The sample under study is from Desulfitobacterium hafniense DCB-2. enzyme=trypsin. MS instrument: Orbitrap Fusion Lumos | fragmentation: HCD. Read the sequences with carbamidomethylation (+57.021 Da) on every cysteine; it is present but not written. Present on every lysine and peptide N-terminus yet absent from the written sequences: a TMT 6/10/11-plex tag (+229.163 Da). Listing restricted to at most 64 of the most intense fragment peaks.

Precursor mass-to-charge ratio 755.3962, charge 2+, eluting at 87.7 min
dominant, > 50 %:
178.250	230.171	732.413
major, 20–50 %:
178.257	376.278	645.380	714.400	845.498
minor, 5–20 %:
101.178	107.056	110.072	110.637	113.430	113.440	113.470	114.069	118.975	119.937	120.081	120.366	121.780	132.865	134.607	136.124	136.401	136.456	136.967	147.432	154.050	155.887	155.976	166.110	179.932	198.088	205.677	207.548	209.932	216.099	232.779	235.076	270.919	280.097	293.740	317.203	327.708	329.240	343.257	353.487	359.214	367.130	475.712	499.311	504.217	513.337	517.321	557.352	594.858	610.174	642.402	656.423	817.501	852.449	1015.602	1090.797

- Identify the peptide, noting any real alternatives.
  STVQSILGQSM(ox)N
Estimated confidence: near certain, 99%

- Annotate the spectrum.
  280.10: y2 +M(ox)N, 367.13: y3 +S, 317.20: b1 +S, 517.32: b3 +TV, 645.38: b4 +Q, 732.41: b5 +S, 845.50: b6 +I, 1015.60: b8 +LG, 216.10: y2-CH4SO, 499.31: b3-H2O, 714.40: b5-H2O, 817.50: a6, 230.17: whole tag

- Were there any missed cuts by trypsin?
  Zero missed sites.

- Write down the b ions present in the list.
  b1, b3, b4, b5, b6 and b8.